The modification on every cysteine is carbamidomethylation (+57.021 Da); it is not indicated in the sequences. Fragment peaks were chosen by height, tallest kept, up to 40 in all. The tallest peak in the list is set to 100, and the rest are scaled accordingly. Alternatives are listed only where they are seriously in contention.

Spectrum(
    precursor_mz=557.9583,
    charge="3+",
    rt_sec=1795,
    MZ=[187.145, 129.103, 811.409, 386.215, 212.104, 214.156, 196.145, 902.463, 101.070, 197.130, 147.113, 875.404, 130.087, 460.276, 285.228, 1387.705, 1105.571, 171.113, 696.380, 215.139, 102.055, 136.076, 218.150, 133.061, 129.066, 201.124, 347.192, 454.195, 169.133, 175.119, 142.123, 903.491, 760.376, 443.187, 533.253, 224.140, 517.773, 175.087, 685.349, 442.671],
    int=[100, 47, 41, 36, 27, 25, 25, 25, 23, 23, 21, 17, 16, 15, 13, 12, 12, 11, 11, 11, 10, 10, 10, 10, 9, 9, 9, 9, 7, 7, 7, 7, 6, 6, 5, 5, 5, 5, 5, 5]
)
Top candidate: IGNPNASDSEVKEIAK (90%)
Modified residues: none
Molecular formula: C70H118N20O27
Theoretical neutral mass: 1670.8475 Da
Intensity explained: 26%
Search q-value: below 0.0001
From protein: ABC transporter ATP-binding protein (FUT82_03880, A0A0B7GWI6)
Precursor neutral mass: 1670.853 Da
Matched peaks: 147.11: y1, 218.15: y2, 460.28: y4, 1105.57: y10, 1387.71: y13, 171.11: b2, 129.10: y1-H2O, 130.09: y1-NH3, 201.12: y2-NH3, 685.35: y13-H2O^2+, 102.06: imm E

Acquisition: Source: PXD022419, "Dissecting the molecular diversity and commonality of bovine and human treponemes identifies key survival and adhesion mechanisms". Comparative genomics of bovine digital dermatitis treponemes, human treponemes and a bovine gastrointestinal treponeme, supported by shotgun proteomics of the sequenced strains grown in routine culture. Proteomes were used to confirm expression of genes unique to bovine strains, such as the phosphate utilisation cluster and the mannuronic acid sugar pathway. Experimental condition: material: cell pellet. Protease used: trypsin. The mass spectrometer was Q Exactive.